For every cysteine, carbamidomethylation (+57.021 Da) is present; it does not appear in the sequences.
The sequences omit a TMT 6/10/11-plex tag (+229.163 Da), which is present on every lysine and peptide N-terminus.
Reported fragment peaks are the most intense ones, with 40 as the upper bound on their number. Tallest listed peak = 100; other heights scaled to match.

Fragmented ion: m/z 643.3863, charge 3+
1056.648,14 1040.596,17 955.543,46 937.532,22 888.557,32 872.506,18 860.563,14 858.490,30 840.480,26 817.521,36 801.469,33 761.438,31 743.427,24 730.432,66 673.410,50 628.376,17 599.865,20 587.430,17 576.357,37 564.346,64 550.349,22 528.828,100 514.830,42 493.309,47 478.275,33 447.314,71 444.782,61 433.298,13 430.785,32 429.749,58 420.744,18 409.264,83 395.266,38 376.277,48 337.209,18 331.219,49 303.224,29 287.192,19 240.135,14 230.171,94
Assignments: 376.277 [y1]; 447.314 [y2]; 576.357 [y3]; 673.410 [y4]; 337.209 [y4^2]; 730.432 [y5]; 801.469 [y6]; 872.506 [y7]; 1040.596 [y9]; 587.430 [b1]; 817.521 [b3]; 409.264 [b3^2]; 888.557 [b4]; 444.782 [b4^2]; 493.309 [b5^2]; 1056.648 [b6]; 528.828 [b6^2]; 564.346 [b7^2]; 599.865 [b8^2]; 628.376 [b9^2]; 860.563 [a4]; 240.135 [internal APA]; 230.171 [cleaved tag]
Peptide: KTEAPAAAGPEAK (confident)
Chemical formula: C77[13C]12H149N18[15N]3O25
Monoisotopic mass: 1927.1347 Da
Mass error: +1.2 ppm
Matched intensity: 65%
Bonds covered: 11 of 12
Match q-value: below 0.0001
Organism: Mus musculus
Precursor neutral mass: 1927.137 Da
Order taken from the database: T2-E3

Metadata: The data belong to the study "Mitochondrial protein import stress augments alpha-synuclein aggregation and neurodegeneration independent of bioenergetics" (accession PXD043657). Species: Mus musculus. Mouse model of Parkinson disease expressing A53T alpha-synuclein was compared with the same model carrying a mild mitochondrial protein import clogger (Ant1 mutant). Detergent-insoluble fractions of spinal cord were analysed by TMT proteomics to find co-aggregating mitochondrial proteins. Experimental condition: material: spinal cord, Triton X-100 insoluble fraction; extract: 0.5% Triton X-100 insoluble fraction. Enzyme used for proteolysis: trypsin. Measured on Orbitrap Fusion Lumos.